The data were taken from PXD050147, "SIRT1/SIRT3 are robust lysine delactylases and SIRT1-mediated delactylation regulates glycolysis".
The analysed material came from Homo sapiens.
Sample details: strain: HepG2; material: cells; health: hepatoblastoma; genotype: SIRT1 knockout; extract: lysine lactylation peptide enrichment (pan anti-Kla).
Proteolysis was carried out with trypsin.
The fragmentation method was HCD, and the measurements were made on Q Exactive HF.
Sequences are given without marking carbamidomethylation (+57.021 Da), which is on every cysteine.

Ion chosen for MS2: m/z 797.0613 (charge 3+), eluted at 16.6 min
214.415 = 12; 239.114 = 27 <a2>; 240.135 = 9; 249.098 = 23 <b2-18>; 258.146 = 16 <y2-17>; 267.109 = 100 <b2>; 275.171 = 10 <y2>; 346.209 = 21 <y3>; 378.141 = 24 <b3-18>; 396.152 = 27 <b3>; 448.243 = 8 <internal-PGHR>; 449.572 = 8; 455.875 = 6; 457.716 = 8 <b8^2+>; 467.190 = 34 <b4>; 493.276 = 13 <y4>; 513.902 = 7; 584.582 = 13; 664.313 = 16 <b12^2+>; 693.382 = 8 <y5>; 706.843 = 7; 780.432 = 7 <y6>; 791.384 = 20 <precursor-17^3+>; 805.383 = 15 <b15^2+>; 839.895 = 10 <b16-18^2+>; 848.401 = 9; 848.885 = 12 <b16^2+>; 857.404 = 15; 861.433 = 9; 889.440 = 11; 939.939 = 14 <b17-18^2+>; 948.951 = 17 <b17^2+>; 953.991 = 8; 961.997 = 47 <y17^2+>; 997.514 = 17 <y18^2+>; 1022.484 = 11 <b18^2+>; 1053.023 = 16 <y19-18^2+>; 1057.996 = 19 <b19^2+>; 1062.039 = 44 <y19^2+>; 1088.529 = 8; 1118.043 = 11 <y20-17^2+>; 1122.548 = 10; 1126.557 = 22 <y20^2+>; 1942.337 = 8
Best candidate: HEEAPGHRPTTNPNASK(lac)FAQK
Assignment confidence: medium
Other possibilities: -
Observed mass: 2388.162 Da